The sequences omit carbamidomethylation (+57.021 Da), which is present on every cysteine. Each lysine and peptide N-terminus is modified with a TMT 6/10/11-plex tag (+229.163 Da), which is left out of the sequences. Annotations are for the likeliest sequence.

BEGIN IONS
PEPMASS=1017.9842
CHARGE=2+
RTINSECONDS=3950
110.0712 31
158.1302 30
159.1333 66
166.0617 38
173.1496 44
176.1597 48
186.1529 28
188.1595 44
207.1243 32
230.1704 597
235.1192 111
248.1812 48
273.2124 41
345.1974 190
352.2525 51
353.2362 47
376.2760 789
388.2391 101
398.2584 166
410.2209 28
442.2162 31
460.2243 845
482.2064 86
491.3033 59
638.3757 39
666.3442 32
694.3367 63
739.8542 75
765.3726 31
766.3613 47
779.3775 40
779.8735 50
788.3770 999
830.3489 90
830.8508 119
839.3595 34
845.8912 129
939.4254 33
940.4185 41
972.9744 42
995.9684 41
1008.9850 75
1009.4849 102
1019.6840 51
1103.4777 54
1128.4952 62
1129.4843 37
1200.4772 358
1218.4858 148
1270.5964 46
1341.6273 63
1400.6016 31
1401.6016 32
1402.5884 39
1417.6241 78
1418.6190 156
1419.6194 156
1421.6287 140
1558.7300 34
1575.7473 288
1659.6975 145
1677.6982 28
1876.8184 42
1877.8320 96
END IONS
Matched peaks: nothing assigned
Best match: no peptide assigned
Precursor neutral mass: 2033.954 Da

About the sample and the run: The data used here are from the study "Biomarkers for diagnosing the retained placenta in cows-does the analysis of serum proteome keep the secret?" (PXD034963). Sample species: Bos taurus. The protease used was trypsin. The peptides were measured on Q Exactive.